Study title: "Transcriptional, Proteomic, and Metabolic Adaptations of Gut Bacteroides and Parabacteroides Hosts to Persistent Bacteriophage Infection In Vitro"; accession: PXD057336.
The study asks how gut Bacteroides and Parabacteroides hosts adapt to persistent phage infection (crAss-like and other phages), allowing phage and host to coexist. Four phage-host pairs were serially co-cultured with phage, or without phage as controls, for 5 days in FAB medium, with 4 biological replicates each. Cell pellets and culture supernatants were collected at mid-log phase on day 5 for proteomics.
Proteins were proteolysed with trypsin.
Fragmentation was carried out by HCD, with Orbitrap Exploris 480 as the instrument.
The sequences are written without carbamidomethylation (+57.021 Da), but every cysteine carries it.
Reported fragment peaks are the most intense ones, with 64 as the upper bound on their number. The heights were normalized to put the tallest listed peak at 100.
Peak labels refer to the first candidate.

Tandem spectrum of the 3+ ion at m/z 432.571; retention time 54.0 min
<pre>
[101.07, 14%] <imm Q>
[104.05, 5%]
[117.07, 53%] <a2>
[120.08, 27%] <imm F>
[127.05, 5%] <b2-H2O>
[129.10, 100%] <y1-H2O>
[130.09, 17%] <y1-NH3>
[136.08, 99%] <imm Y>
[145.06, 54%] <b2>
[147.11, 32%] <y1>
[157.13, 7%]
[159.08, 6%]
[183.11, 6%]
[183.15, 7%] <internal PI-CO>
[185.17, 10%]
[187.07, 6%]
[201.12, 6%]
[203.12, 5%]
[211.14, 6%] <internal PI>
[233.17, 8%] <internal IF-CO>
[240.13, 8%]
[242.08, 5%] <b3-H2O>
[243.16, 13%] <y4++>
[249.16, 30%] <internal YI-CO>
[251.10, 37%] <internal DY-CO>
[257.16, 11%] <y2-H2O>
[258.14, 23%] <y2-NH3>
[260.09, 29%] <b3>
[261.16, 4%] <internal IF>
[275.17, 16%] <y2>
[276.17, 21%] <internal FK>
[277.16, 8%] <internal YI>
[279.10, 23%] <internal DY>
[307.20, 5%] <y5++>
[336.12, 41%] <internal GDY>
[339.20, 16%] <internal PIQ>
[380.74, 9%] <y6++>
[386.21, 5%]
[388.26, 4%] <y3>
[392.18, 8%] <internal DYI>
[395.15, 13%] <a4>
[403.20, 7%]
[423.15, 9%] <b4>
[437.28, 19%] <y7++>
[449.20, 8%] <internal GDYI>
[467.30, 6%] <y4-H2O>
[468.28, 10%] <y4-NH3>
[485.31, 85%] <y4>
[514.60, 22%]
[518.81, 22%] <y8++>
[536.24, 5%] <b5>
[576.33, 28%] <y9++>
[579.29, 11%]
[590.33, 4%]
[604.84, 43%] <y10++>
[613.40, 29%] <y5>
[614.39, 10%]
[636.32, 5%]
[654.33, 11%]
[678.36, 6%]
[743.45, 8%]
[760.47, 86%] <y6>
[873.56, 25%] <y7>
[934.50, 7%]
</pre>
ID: SGDYIFKPIQK
Confidence: 0.99
Chemical formula: C61H94N14O17 | Monoisotopic mass: 1294.6921 Da | Share of listed intensity explained: 88%